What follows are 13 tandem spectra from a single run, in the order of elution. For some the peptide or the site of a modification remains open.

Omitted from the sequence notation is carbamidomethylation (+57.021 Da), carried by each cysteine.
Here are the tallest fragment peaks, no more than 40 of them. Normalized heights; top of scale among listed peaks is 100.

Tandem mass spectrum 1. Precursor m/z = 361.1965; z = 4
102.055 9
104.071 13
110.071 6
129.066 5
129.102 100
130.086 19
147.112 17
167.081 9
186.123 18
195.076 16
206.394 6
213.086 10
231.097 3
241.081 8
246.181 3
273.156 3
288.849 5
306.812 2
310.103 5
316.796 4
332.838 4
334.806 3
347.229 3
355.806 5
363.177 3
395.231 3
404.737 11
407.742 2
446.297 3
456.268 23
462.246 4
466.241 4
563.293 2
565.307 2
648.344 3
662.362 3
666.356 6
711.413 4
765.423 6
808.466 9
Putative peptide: not identified

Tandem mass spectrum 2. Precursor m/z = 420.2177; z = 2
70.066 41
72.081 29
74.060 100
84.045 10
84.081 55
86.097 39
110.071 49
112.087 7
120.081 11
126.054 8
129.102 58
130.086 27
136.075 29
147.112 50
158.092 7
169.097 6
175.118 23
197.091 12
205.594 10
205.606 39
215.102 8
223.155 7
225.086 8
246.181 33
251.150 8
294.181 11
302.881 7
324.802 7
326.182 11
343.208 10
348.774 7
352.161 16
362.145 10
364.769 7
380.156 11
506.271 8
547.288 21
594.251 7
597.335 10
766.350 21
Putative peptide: [Acetyl]-EAHVDVK
Probability: 0.65
Peak annotations:
y1: 147.112
y2: 246.181
y5: 597.335
b3: 380.156
b5: 594.251
y1-H2O: 129.102
y1-NH3: 130.086
b2-H2O: 225.086
b3-H2O: 362.145
a2: 215.102
a3: 352.161
immonium V: 72.081
immonium E-H2O: 84.045
immonium K-NH3: 84.081
immonium H: 110.071

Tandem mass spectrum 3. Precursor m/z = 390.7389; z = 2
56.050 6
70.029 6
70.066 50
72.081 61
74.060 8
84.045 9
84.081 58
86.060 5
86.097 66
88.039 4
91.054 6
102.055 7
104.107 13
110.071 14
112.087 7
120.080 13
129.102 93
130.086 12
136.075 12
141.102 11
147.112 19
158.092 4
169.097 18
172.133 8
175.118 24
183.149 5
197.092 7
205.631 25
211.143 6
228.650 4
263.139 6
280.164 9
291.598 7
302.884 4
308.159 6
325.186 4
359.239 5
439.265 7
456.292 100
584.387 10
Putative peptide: no confident match

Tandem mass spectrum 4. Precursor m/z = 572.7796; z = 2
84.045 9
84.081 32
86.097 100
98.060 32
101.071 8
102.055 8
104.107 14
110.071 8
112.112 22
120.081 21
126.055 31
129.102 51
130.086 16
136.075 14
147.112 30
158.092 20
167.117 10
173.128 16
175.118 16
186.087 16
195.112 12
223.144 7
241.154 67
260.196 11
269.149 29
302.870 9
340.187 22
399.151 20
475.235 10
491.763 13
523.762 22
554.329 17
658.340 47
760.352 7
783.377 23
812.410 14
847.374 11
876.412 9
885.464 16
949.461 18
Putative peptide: [Delta:H(2)C(2)]-ELAM[Oxidation]PGEDLK
Probability: 0.90
Calculated mass: 1143.5482 Da; Error: -3.1 ppm; Matched intensity: 54%; Bond coverage: 5 of 9
Peak annotations:
y1: 147.112
y2: 260.196
y6: 658.340
y8: 876.412
b2: 269.149
b3: 340.187
y1-H2O: 129.102
y1-NH3: 130.086
y8-CH4SO: 812.410
a2: 241.154
internal PGED: 399.151
immonium E-H2O: 84.045
immonium K-NH3: 84.081
immonium L/I: 86.097
immonium E: 102.055

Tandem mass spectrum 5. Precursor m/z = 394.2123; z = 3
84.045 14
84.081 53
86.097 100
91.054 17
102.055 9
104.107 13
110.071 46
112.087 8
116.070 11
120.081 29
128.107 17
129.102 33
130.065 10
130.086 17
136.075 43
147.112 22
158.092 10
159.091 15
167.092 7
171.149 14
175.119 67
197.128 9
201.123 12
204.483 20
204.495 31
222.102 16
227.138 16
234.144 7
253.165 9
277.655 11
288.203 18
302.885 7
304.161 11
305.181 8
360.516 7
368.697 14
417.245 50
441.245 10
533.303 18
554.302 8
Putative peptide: [Acetyl]-LREWHLER
Probability: 0.35
Peak annotations:
y1: 175.119
y2: 304.161
y3: 417.245
y4: 554.302
y4(2+): 277.655
b3: 441.245
y1-NH3: 158.092
a1: 128.107
immonium E-H2O: 84.045
immonium L/I: 86.097
immonium E: 102.055
immonium H: 110.071
immonium R-NH3: 112.087
immonium W: 159.091

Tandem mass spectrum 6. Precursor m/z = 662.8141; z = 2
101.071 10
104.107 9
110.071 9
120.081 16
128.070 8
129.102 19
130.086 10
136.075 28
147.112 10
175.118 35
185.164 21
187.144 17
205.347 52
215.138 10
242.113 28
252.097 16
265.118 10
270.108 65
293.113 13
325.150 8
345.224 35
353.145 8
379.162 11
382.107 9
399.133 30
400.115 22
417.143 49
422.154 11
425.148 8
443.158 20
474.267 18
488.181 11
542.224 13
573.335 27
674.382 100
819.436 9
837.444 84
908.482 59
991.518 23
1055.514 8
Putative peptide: [Delta:H(2)C(2)]-ENM[Oxidation]AYTVEGIR
Probability: 0.85
Calculated mass: 1323.6129 Da; Error: +0.6 ppm; Matched intensity: 71%; Bond coverage: 8 of 10
Peak annotations:
y1: 175.118
y3: 345.224
y4: 474.267
y5: 573.335
y6: 674.382
y7: 837.444
y8: 908.482
y9: 1055.514
b2: 270.108
b3: 417.143
b4: 488.181
y7-H2O: 819.436
y9-CH4SO: 991.518
b2-H2O: 252.097
b3-CH4SO: 353.145
b3-H2O: 399.133
b3-NH3: 400.115
a1: 128.070
a2: 242.113
internal YT: 265.118
immonium Y: 136.075

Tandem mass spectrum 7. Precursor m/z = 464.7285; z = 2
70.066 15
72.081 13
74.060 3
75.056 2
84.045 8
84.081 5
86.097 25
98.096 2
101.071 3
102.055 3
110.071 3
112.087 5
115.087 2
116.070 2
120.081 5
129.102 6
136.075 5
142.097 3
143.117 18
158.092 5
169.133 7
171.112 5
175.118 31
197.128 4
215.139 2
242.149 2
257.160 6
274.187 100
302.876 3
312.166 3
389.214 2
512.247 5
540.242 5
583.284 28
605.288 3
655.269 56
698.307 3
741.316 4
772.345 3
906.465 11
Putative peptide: GIAFEDVR and a sodium ion in place of a proton (+21.982 Da), position not fixed by the fragments
Probability: 0.90
Peak annotations:
y1: 175.118
y2: 274.187
b2: 171.112
b3: 242.149
b4: 389.214
b5: 540.242
b6: 655.269
y1-NH3: 158.092
y2-NH3: 257.160
y6-NH3: 741.316
a2: 143.117
a5: 512.247
immonium V: 72.081
immonium L/I: 86.097
immonium R-NH3: 112.087
immonium F: 120.081

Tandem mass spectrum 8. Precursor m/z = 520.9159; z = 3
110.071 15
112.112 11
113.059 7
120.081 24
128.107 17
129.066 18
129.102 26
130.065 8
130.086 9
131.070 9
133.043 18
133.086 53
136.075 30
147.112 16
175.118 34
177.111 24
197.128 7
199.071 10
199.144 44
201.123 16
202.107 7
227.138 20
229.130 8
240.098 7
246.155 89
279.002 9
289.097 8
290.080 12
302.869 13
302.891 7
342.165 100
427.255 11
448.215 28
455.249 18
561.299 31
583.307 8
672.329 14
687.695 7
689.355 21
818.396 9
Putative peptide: [Delta:H(2)C(2)]-SLDIQCEQLSDAR
Probability: 0.85
Calculated mass: 1559.7250 Da; Error: +0.6 ppm; Matched intensity: 59%; Bond coverage: 10 of 12
Peak annotations:
y1: 175.118
y2: 246.155
y4: 448.215
y5: 561.299
y6: 689.355
y7: 818.396
b2: 227.138
b3: 342.165
b4: 455.249
b5: 583.307
y2-NH3: 229.130
y6-NH3: 672.329
a2: 199.144
a4: 427.255
internal LS: 201.123
internal QC: 289.097
internal CE: 290.080
immonium C(cam): 133.043

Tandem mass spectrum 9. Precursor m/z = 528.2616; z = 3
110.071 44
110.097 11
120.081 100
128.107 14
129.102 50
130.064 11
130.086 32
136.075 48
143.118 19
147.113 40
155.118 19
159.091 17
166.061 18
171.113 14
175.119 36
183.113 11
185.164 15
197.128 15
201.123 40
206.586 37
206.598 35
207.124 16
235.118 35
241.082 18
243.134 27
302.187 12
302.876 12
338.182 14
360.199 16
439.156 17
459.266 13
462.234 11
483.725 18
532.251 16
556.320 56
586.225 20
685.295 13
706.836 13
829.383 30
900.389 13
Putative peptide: AVIFEDCAVPVANR with a sodium ion in place of a proton (+21.982 Da) (unlocalised)
Probability: 0.40
Peak annotations:
y1: 175.119
y3: 360.199
y4: 459.266
y5: 556.320
y12(2+): 706.836
b2: 171.113
a2: 143.118
immonium F: 120.081

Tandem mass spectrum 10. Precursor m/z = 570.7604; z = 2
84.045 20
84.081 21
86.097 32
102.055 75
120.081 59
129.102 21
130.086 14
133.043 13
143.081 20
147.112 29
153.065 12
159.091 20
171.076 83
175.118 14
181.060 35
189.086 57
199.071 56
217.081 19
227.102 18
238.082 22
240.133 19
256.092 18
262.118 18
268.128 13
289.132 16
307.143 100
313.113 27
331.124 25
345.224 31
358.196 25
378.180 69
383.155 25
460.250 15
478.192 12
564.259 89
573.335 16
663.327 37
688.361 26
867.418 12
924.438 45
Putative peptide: [Acetyl]-SSGGFVWACK
Probability: 0.85
Calculated mass: 1139.5070 Da; Error: -0.6 ppm; Matched intensity: 67%; Bond coverage: 8 of 9
Peak annotations:
y1: 147.112
y2: 307.143
y3: 378.180
y4: 564.259
y5: 663.327
y7: 867.418
y8: 924.438
b2: 217.081
b4: 331.124
b5: 478.192
y1-H2O: 129.102
y1-NH3: 130.086
y2-H2O: 289.132
b2-H2O: 199.071
b3-H2O: 256.092
b4-H2O: 313.113
a1: 102.055
a2: 189.086
internal GGF: 262.118
immonium K-NH3: 84.081
immonium F: 120.081
immonium C(cam): 133.043
immonium W: 159.091

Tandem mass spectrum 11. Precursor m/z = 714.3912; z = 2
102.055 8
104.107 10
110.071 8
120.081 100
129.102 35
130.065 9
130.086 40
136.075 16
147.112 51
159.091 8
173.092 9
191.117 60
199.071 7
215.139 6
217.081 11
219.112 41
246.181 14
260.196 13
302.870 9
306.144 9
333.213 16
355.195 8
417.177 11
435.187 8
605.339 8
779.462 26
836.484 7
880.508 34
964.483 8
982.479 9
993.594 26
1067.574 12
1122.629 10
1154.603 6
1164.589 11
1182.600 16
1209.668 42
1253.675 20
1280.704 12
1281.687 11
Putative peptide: no confident match

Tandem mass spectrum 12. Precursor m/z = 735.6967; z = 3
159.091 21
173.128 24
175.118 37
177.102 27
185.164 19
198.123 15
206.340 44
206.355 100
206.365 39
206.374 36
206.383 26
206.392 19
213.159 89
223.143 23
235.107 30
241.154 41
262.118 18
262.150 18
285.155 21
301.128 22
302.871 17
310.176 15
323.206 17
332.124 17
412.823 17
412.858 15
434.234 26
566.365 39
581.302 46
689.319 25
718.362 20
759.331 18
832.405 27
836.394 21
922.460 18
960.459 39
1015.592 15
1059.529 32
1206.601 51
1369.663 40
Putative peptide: [Delta:H(2)C(2)]-ITSEELHYFVQNHFTSAR
Probability: 0.90
Calculated mass: 2204.0651 Da; Error: +1.5 ppm; Matched intensity: 43%; Bond coverage: 10 of 17
Peak annotations:
y1: 175.118
y4: 434.234
y5: 581.302
y6: 718.362
y7: 832.405
y8: 960.459
y9: 1059.529
y10: 1206.601
y11: 1369.663
b2: 241.154
b2-H2O: 223.143
b3-H2O: 310.176
a2: 213.159
internal HY: 301.128

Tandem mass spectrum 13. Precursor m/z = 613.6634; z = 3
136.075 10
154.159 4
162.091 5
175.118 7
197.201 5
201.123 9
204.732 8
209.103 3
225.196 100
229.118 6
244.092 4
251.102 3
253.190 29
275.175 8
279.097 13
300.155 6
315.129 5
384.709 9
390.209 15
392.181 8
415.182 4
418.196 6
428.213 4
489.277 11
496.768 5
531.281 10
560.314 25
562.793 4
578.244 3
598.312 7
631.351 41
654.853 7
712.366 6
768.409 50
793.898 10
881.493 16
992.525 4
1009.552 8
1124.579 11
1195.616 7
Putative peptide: [Delta:H(2)C(2)]-LLYDLADQLHAAVGASR
Probability: 0.80
Peak annotations:
y1: 175.118
y4: 390.209
y5: 489.277
y6: 560.314
y7: 631.351
y8: 768.409
y8(2+): 384.709
y9: 881.493
y10: 1009.552
y11: 1124.579
y11(2+): 562.793
y12: 1195.616
y12(2+): 598.312
y13(2+): 654.853
y14(2+): 712.366
y15(2+): 793.898
b2: 253.190
b4: 531.281
y10-NH3: 992.525
y10-NH3(2+): 496.768
a2: 225.196
internal DL-CO: 201.123
internal HA: 209.103
internal DL: 229.118
internal DQ: 244.092
internal YD-CO: 251.102
internal YD: 279.097
internal DLA: 300.155
internal ADQ: 315.129
internal LYD: 392.181
internal DLAD: 415.182
internal LADQ: 428.213
immonium Y: 136.075

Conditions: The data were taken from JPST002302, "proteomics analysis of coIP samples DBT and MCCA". Sample origin: Mus musculus. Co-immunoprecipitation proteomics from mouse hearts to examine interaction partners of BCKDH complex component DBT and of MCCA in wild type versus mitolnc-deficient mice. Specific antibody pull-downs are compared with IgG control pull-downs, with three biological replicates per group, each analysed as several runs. The sample: genotype: wild type; treatment: IgG control pull-down. Proteins were cut into peptides with trypsin. Data were collected with HCD fragmentation on Q Exactive.